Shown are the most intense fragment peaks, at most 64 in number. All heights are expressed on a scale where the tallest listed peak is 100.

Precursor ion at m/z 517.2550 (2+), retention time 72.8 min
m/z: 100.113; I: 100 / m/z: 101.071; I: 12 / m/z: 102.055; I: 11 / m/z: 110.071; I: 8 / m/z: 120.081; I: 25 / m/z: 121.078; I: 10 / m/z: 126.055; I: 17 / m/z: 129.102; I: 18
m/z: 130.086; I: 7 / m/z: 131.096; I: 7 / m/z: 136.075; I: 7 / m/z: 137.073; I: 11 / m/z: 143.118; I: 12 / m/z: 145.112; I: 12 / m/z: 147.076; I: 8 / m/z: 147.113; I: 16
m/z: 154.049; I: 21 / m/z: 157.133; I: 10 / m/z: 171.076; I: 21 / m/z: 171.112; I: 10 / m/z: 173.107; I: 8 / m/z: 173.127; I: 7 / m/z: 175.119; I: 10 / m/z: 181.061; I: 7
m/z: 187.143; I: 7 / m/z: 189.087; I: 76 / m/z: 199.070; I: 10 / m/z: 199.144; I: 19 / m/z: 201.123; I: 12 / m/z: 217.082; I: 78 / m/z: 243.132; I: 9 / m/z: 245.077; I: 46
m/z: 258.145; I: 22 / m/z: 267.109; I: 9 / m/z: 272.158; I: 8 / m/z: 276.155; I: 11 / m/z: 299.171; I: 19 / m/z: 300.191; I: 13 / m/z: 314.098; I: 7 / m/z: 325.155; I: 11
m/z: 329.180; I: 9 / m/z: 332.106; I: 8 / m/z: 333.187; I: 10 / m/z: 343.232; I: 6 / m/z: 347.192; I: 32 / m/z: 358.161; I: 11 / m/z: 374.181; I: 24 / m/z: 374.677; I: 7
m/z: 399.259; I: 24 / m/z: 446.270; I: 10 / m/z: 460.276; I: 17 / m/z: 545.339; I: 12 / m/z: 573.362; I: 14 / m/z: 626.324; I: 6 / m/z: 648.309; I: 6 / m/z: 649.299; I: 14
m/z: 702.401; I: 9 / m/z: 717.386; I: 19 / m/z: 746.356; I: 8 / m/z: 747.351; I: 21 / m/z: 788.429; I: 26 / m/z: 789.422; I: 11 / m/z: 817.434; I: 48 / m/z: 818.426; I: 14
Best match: SEDELIAEK - 50% or SEDELLAEK - 50%
Neutral mass: 1032.495 Da
Fragment annotation, taking the likeliest candidate:
imm(E): 102.055
y1-H2O: 129.102
y1-NH3: 130.086
y1: 147.113
a2: 189.087
b2-H2O: 199.070
b2: 217.082
y2-H2O: 258.145
y2: 276.155
b3-H2O: 314.098
y3-H2O: 329.180
b3: 332.106
y3: 347.192
internal DEL: 358.161
y4: 460.276
y5: 573.362
y6: 702.401
y7: 817.434

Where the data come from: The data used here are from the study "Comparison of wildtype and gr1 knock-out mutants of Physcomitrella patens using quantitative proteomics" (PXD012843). Species sampled: Physcomitrium patens. The sample: material: protonema; treatment: low light; mixed genotypes: wild type background (plastid roGFP2 sensor line) and gr1 knockout. Digestion of the proteins employed trypsin. Peptides were fragmented with HCD and the spectra were recorded on Q Exactive.